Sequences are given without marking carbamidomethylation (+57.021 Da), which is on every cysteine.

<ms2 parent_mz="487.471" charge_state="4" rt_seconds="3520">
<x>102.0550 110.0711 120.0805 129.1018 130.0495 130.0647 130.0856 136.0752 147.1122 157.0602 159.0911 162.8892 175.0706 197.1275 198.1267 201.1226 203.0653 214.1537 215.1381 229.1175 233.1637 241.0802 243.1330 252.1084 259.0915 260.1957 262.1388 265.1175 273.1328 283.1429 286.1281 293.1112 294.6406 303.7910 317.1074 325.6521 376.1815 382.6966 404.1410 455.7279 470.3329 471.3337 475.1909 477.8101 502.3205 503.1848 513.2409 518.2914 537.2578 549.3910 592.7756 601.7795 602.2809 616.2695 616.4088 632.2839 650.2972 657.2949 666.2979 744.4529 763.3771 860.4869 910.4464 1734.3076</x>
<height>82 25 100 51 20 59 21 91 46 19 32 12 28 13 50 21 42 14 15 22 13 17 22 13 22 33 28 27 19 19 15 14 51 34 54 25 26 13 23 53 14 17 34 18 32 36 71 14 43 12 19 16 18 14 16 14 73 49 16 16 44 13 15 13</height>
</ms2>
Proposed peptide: SDNWLEEYFLHHNDK
Probability correct: 99%
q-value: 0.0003
From protein: Riboflavin-binding protein-like (LOC116308411, A0A6P8J4S3)
Protein positions: 29-43
Order not fixed by the main ion series: S1-D2
Peak annotations:
  120.0805 immonium F
  136.0752 immonium Y
  102.0550 immonium E
  650.2972 y5
  513.2409 y4
  317.1074 b3
  455.7279 y7++
  129.1018 y1-H2O
  657.2949 y10-H2O++
  147.1122 y1
  763.3771 y6
  537.2578 y8++
  203.0653 b2
  503.1848 b4
  475.1909 a4
  159.0911 immonium W
  262.1388 y2
  175.0706 a2
  265.1175 internal EY-CO
  376.1815 y3
  325.6521 y5++
  110.0711 immonium H
  243.1330 internal LE
  259.0915 internal EE
  130.0856 y1-NH3
  592.7756 y9-H2O++
  602.2809 y9++ isotope
  241.0802 internal EE-H2O
  666.2979 y10++
  601.7795 y9++
  215.1381 internal LE-CO
  910.4464 y7
  293.1112 internal EY
  632.2839 y5-H2O
  616.2695 b5
  252.1084 internal HN

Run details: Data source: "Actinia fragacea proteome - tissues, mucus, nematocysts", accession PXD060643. Origin (species): Actinia fragacea. Experimental condition: extract: SDT buffer protein extract, trypsin digest. Proteins were cut into peptides with trypsin. The spectra come from Q Exactive HF, and fragmentation was by HCD.